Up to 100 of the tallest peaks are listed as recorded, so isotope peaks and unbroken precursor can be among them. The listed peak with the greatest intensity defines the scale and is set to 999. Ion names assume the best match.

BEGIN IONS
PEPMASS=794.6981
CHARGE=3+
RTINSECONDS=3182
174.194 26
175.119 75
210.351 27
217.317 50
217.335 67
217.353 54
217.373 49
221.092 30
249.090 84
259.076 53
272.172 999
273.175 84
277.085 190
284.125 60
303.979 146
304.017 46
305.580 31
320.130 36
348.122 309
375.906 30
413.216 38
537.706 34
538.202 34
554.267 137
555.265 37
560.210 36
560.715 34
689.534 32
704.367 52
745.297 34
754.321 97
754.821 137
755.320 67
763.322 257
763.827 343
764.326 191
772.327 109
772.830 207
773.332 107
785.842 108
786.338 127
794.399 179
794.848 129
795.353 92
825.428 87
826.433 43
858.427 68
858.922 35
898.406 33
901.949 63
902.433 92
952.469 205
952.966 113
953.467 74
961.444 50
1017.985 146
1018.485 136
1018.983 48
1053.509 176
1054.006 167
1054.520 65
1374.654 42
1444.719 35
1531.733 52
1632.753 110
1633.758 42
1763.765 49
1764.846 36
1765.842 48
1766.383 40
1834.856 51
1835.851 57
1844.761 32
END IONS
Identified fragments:
y1: 175.119
a2: 249.090
b2-H2O: 259.076
y2: 272.172
y2 isotope: 273.175
b2: 277.085
b3-CH4SO: 284.125
a3: 320.130
b3: 348.122
y7²⁺: 413.216
internal PANRD: 554.267
internal PANRD isotope: 555.265
y7: 825.428
y7 isotope: 826.433
y15²⁺: 858.427
y15²⁺ isotope: 858.922
y16²⁺: 901.949
y17²⁺: 952.469
y17²⁺ isotope: 952.966
y17²⁺ 2nd isotope: 953.467
y18²⁺: 1017.985
y18²⁺ isotope: 1018.485
y18²⁺ 2nd isotope: 1018.983
y19²⁺: 1053.509
y19²⁺ isotope: 1054.006
Assignment: M[Oxidation]EAMTSAAQYIQTDPANRDPR (probable, 90%)
PTMs: oxidation on M1; Chemical formula: C97H156N30O36S2; Calculated monoisotopic mass: 2381.0740 Da; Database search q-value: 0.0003; Protein match: Gelsolin (gsna, A0A8M9P366); Position in protein: 677-697; Measured neutral mass: 2381.072 Da

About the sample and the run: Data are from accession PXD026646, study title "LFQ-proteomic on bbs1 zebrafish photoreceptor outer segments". Taxonomy: Danio rerio. Sample details: material: photoreceptor outer segments (retina); genotype: bbs1 knockout; time: adult, 5 months; extract: sucrose gradient enriched outer segments. Enzymatic digestion was performed using trypsin. The spectra come from Q Exactive HF, and fragmentation was by HCD.